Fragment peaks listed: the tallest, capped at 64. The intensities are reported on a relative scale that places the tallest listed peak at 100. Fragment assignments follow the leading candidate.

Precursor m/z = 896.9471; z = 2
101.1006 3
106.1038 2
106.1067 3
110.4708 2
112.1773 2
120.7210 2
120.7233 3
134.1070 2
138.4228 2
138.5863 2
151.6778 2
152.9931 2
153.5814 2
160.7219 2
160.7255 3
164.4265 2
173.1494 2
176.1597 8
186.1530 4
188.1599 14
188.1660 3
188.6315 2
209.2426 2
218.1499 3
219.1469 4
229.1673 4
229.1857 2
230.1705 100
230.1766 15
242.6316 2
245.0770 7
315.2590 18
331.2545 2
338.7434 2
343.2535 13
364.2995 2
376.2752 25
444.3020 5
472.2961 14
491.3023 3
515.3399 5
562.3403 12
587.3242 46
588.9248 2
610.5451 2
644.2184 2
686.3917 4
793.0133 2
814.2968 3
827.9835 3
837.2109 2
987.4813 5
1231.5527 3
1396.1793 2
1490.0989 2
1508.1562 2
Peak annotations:
376.2752 y(1) +K(+229.16)
491.3023 y(2) +D
562.3403 y(3) +A
343.2535 b(1) +(+229.16)-I
472.2961 b(2) +E
587.3242 b(3) +D
686.3917 b(4) +V
987.4813 b(7) +GED
1231.5527 b(9) +ED
315.2590 a(1)
444.3020 a(2)
230.1705 whole tag
Candidate peptides:
1) (+229.16)-IEDVGEDEDADK(+229.16), 0.99
Chemical formula: C69[13C]8H123N15[15N]2O31
Precursor mass error: +0.9 ppm
Taxon: Drosophila melanogaster
Residues whose order the peaks leave open: G5-D7, E8-D9

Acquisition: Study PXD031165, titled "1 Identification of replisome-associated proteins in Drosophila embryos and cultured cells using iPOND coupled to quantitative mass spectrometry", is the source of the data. The biological material was derived from Drosophila melanogaster. Digestion of the proteins employed trypsin. Precursors were fragmented using HCD.